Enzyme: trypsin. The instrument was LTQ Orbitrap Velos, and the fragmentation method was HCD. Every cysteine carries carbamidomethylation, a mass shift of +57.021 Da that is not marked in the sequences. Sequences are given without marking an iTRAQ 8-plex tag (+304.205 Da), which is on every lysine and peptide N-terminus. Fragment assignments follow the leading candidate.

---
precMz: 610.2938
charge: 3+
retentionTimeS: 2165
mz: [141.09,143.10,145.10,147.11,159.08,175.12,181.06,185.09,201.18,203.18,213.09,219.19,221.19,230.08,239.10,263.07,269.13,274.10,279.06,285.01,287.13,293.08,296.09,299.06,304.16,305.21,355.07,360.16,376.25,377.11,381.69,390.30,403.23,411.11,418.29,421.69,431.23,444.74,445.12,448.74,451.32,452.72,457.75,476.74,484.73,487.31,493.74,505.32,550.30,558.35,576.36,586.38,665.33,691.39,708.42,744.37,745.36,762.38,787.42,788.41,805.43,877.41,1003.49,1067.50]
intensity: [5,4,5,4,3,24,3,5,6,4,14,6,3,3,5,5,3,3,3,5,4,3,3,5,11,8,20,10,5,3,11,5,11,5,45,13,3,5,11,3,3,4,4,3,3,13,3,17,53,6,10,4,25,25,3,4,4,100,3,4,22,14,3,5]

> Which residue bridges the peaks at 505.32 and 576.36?
The gap amounts to 71.04; the matching residue is alanine (A) at residue mass 71.04.

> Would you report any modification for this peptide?
Yes. What should be reported: oxidation on M6.

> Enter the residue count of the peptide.
Residues: 13.

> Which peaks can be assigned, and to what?
175.12 is y1+ | 304.16 is y2+ | 403.23 is y3+ | 550.30 is y4+ | 665.33 is y5+ | 762.38 is y6+ | 381.69 is y6++ | 877.41 is y7+ | 418.29 is b1+ | 505.32 is b2+ | 576.36 is b3+ | 691.39 is b4+ | 805.43 is b5+ | 1067.50 is b7+ | 287.13 is y2-NH3+ | 744.37 is y6-H2O+ | 487.31 is b2-H2O+ | 787.42 is b5-H2O+ | 788.41 is b5-NH3+ | 1003.49 is b7-CH4SO+ | 390.30 is a1+ | 159.08 is SA internal | 185.09 is DP-CO internal | 213.09 is DP internal | 230.08 is DN internal | 263.07 is M[Oxidation]D internal | 274.10 is SAD internal | 360.16 is PDF internal | 377.11 is DNM[Oxidation] internal | 305.21 is whole tag | 745.36 is y6-H2O+ iso1

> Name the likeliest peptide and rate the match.
LSADNM[Oxidation]DPDFVER
Certainty: 0.99
Alternative assignments: none found

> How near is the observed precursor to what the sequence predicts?
The calculated m/z is 610.2945, so the error is -1.1 ppm.

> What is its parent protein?
Sorting nexin-4 (Snx4, A0A8I6AAD8, Rattus norvegicus), residues 141 to 153 (other genes whose proteins hold it: 1).

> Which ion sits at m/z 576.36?
The m/z 576.36 peak is b3+, meaning the first 3 residues (LSA), charge 1+.

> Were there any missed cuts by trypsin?
None.